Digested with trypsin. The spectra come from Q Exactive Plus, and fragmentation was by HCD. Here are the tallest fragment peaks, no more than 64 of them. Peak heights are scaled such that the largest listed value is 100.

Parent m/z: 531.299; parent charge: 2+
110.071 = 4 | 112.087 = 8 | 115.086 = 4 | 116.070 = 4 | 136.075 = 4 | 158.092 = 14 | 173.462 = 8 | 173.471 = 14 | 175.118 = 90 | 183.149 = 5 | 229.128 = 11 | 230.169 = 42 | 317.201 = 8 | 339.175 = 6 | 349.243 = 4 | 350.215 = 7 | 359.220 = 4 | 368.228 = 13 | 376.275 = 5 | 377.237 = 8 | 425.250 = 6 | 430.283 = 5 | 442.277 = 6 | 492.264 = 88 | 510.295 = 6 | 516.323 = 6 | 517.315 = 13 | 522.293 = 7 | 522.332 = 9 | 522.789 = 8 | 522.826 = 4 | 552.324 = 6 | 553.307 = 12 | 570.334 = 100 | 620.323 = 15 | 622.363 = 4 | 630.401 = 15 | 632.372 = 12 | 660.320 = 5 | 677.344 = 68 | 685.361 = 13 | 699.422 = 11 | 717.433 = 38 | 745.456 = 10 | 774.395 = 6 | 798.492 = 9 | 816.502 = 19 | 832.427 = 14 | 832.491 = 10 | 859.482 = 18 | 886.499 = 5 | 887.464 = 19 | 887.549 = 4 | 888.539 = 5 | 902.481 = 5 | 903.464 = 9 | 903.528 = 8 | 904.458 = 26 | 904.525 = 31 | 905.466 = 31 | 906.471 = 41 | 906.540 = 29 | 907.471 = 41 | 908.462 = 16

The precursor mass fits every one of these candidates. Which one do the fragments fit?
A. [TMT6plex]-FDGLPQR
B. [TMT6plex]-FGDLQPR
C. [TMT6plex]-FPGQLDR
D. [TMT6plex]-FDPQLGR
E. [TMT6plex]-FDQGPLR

E
The b and y ion matches total 5 for A, 3 for B, 3 for C, 5 for D and 9 for E.

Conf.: very strong
Ions assigned:
| m/z | ion |
|---|---|
| 112.087 | R-NH3 immonium |
| 158.092 | y1-NH3 |
| 175.118 | y1 |
| 230.169 | tag ion |
| 349.243 | a1 |
| 368.228 | y3-NH3 |
| 377.237 | b1 |
| 425.250 | y4-NH3 |
| 442.277 | y4 |
| 492.264 | b2 |
| 522.293 | p-H2O++ |
| 522.789 | p-NH3++ |
| 553.307 | y5-NH3 |
| 570.334 | y5 |
| 620.323 | b3 |
| 660.320 | b4-NH3 |
| 677.344 | b4 |
| 685.361 | y6 |
| 774.395 | b5 |
Probable co-eluting peptide: [TMT6plex]-SISISVAR/2 at m/z 531.33, with b2 430.283, b3 517.315, b4 630.401, y6 632.372, b5 717.433, y7 745.456, b6 816.502